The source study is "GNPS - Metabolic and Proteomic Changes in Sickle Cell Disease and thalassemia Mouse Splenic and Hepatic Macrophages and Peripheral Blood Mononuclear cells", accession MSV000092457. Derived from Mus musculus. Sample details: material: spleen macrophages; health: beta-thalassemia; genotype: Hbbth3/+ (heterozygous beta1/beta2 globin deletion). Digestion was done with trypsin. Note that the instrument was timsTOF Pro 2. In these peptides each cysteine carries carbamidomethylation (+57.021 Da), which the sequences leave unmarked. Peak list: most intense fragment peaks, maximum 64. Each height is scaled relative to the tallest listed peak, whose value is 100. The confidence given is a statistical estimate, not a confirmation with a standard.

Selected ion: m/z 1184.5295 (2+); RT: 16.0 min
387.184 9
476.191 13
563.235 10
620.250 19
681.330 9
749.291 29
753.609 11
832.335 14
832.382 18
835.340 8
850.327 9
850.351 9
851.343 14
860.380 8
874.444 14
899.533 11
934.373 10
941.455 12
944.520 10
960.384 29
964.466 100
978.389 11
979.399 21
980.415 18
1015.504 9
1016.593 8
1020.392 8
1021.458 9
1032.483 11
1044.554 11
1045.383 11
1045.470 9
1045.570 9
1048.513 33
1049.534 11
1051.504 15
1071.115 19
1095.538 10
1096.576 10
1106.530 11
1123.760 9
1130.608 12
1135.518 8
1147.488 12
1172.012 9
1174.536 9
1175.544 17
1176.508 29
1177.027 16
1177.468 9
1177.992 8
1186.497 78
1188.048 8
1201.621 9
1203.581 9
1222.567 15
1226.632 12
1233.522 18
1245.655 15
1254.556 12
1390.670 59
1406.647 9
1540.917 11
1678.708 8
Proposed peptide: GDTTSSAETQPASSSSAEEEGIVK (confidence 90%)
PTMs: none | Elemental formula: C94H154N26O45 | Calculated mass: 2367.0561 Da | Mass error: -4.9 ppm | Explained intensity: 26% | Protein match: Ribosomal protein S6 kinase (Rps6ka2, A0AAQ4VMY5) | Residues: 44-67 | Organism: Mus musculus
Peak assignments:
874.444,y8
1048.513,y10 +SS
1222.567,y12 +SS
1390.670,y14 +PA
620.250,b7
749.291,b8 +E
850.351,b9 +T
978.389,b10 +Q
1233.522,b13 +PAS
832.335,b9-18
960.384,b10-18
1175.544,precursor-18^2+